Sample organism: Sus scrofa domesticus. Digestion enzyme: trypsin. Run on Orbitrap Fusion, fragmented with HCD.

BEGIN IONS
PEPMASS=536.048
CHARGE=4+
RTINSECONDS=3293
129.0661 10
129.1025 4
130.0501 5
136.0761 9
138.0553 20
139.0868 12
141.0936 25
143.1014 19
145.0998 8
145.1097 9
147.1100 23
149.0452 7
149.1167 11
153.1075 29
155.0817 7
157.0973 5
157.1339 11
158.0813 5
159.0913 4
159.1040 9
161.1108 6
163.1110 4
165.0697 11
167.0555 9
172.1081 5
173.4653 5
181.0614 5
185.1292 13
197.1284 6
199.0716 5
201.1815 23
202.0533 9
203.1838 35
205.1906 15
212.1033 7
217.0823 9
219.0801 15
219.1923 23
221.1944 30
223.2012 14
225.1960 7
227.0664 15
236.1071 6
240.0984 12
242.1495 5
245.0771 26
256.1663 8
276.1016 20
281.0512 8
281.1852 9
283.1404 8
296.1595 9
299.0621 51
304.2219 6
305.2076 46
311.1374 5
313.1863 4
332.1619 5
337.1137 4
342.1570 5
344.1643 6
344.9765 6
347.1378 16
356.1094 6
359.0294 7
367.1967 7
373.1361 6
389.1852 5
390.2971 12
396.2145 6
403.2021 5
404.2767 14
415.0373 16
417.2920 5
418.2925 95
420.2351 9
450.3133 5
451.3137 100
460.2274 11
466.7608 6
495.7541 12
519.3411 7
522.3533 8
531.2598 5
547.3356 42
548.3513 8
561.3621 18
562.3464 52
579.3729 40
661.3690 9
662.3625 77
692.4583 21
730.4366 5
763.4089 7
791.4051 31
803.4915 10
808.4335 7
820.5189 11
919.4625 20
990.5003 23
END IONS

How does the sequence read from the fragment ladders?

Precursor at m/z 536.048 and 4+, hence neutral mass 2140.163 Da.

y ladder, read from the C-terminal end, beginning with water plus a proton (19.018):
y1 451.3137: +432.2959 = K(+304.21)
y2 579.3729: +128.0592 = Q
y3 692.4583: +113.0854 = L/I
y4 820.5189: +128.0606 = Q
Subtracting the last y ion from MH+: 1320.65 = an open gap

b series, N-terminal end first, starting from the mass of a proton (1.007):
b1 418.2925: +417.2852 = L/I with the terminal +304.21
b2 547.3356: +129.0431 = E
b3 662.3625: +115.0269 = D
b4 791.4051: +129.0426 = E
b5 919.4625: +128.0574 = Q
b6 990.5003: +71.0378 = A

Given the precursor mass, the b ion at 990.5003 and the y ion at 820.5189 break bonds that are 331.16 apart: an open gap

From these steps alone: (+304.21)-LEDEQA[331.16 Da]QLQK(+304.21). Read L as L or I.

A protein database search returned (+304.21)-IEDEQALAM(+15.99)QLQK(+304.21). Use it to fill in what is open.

LAM(+15.99) weighs 331.157, for the gap of 331.16.
The peptide's calculated mass is 2140.166 Da.

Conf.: 99%
Fragment annotation:
451.3137  y_1 +K(+304.21)
579.3729  y_2 +Q
692.4583  y_3 +L
820.5189  y_4 +Q
418.2925  b_1 +(+304.21)-I
547.3356  b_2 +E
662.3625  b_3 +D
791.4051  b_4 +E
919.4625  b_5 +Q
990.5003  b_6 +A
561.3621  y_2-H2O
562.3464  y_2-NH3
803.4915  y_4-NH3
390.2971  a_1
519.3411  a_2
763.4089  a_4
256.1663  internal ALA
313.1863  internal QAL
332.1619  internal LAM(+15.99)
347.1378  internal AM(+15.99)Q
373.1361  internal DEQ
389.1852  internal M(+15.99)QL
403.2021  internal ALAM(+15.99)